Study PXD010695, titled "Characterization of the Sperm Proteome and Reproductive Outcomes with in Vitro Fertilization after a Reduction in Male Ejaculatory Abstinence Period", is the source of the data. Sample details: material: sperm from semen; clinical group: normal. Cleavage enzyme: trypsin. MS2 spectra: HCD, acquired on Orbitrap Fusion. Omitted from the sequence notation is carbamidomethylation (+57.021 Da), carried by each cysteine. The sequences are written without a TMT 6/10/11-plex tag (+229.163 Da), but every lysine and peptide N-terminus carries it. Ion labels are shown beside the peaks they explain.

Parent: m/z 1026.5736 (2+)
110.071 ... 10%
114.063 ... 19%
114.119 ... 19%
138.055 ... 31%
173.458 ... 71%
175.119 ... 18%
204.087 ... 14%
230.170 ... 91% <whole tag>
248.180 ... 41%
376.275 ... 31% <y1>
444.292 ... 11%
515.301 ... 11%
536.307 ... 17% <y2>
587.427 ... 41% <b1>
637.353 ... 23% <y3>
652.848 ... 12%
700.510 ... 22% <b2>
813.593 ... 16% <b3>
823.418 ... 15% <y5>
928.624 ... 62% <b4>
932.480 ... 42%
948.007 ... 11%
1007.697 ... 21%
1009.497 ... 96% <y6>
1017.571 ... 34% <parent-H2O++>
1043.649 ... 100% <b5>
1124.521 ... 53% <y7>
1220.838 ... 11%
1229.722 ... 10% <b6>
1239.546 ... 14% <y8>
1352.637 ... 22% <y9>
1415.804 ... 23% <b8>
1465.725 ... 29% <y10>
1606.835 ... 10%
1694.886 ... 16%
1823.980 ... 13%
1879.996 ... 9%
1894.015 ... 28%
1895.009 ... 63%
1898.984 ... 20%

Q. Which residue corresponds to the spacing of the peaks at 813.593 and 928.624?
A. The difference is 115.031, which corresponds to aspartate (D), residue mass 115.027.

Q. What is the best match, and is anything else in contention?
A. KILDDWGETCK
Assignment confidence: almost certain, 99%

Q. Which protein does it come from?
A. Mesencephalic astrocyte-derived neurotrophic factor (MANF, P55145), residues 142 to 152.

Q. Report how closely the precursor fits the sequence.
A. The error is -0.2 ppm relative to the theoretical m/z of 1026.5738.